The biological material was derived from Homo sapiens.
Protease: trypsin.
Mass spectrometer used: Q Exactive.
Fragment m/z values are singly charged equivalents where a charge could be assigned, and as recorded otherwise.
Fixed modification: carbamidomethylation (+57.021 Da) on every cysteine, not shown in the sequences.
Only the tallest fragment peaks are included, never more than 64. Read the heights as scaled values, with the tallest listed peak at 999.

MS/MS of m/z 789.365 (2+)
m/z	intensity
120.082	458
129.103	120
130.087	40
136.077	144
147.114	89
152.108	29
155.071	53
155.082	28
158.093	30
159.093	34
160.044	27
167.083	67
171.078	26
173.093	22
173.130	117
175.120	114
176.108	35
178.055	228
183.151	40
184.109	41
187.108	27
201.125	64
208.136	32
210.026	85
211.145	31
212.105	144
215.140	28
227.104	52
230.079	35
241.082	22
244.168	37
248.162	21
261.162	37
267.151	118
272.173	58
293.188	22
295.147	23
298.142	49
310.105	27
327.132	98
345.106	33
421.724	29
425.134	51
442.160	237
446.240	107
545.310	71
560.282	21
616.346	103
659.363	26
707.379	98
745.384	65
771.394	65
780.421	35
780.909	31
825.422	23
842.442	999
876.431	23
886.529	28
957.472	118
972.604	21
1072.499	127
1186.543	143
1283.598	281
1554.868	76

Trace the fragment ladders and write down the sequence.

A neutral mass of 1576.715 Da follows from the precursor at m/z 789.365 with charge 2+.

For the y series, read from the C-terminus and start from water plus a proton (19.018):
y1 175.120: +156.102 = R
y2 272.173: +97.053 = P
y4 446.240: +174.067 = tentatively S + S
y5 545.310: +99.070 = V
y6 616.346: +71.036 = A
y7 745.384: +129.038 = E
y8 842.442: +97.058 = P
y9 957.472: +115.030 = D
y10 1072.499: +115.027 = D
y11 1186.543: +114.044 = N
y12 1283.598: +97.055 = P
The last y ion falls 294.12 short of MH+, which corresponds to tentatively F + F

Together the steps give [294.12 Da]PNDDPEAV[174.067 Da]PR, with each open stretch written as its mass.

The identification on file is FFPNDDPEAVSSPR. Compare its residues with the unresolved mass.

Gap 294.12 -> FF (294.137)
Gap 174.067 -> SS (174.064)
The whole peptide comes to 1576.716 Da, against 1576.715 measured.

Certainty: 0.99
Peaks accounted for:
842.442: y8
120.082: imm(F)
1283.598: y12
442.160: internal PNDD
212.105: internal PN
1186.543: y11
1072.499: y10
267.151: a2
957.472: y9
175.120: y1
446.240: y4
616.346: y6
327.132: internal PND
545.310: y5
745.384: y7
272.173: y2
227.104: internal PE
298.142: internal PEA
184.109: internal PN-CO
230.079: internal ND
345.106: internal NDD
158.093: y1-NH3
421.724: y8²⁺
187.108: internal VS
295.147: b2
825.422: y8-NH3